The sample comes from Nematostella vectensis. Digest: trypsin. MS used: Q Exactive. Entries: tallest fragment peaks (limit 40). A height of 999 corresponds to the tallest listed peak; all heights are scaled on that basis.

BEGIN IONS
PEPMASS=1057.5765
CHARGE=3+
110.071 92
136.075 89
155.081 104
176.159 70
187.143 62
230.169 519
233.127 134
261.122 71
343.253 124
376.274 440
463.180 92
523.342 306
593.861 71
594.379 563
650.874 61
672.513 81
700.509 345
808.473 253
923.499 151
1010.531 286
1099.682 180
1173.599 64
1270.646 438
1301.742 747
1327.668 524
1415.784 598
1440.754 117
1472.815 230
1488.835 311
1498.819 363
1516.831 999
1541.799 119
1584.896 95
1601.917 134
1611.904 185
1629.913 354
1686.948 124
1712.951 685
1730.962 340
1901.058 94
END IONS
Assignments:
- 376.274: y1
- 523.342: y2
- 594.379: y3
- 808.473: y5
- 923.499: y6
- 1010.531: y7
- 1173.599: y8
- 1270.646: y9
- 1327.668: y10
- 1440.754: y11
- 1541.799: y12
- 343.253: b1
- 700.509: b2
- 1099.682: b6
- 593.861: b7++
- 1301.742: b8
- 1415.784: b9
- 1516.831: b10
- 1629.913: b11
- 1730.962: b12
- 1901.058: b14
- 1498.819: b10-H2O
- 1611.904: b11-H2O
- 1712.951: b12-H2O
- 672.513: a2
- 1488.835: a10
- 1601.917: a11
- 155.081: int(GP)
- 233.127: int(PY-CO)
- 261.122: int(PY)
- 463.180: int(PYSD)
- 136.075: imm(Y)
- 230.169: cleaved tag
Suggested sequence: (+229.16)-LK(+229.16)PSSQSDNTITLGPYSDVDAFK(+229.16) [very high]
Elemental formula: C133[13C]12H231N30[15N]3O45; Calculated monoisotopic mass: 3169.7115 Da; Error: -1.2 ppm; Backbone bonds with an ion: 18 of 22; Protein: Dolichyl-diphosphooligosaccharide--protein glycosyltransferase subunit 1 (NEMVEDRAFT_v1g241029, A7RVR9); Position in protein: 185-207; Observed mass: 3169.708 Da; Order not fixed by the main ion series: P3-Q6, V19-D20